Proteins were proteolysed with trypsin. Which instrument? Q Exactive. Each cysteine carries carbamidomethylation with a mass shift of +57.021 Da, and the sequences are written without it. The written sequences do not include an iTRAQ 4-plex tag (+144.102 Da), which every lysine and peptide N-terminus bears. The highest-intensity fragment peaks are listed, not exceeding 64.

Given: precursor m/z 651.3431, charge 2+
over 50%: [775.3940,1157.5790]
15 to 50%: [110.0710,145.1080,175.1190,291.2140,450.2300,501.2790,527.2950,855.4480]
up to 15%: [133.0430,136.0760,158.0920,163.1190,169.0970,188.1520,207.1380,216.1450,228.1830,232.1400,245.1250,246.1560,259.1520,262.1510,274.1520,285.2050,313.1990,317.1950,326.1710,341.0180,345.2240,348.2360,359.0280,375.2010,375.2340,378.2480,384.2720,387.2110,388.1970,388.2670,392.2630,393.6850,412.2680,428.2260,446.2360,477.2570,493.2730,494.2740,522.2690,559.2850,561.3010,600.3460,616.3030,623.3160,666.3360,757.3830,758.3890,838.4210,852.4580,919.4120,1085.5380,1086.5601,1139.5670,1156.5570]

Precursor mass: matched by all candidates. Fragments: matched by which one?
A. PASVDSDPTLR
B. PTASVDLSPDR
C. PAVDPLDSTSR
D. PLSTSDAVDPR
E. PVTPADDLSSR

C (PAVDPLDSTSR). Compare the matched b and y ions: 2 for A, 3 for B, 9 for C, 1 for D and 2 for E.

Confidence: confident, 98%
What each peak is: cleaved tag = 145.1080, y1-17 = 158.0920, y1 = 175.1190, y2-17 = 245.1250, y2 = 262.1510, a2 = 285.2050, b2 = 313.1990, int DPL = 326.1710, a3 = 384.2720, y7^2+ = 388.1970, b3 = 412.2680, y4 = 450.2300, b4 = 527.2950, y7-18 = 757.3830, y7 = 775.3940, b7 = 852.4580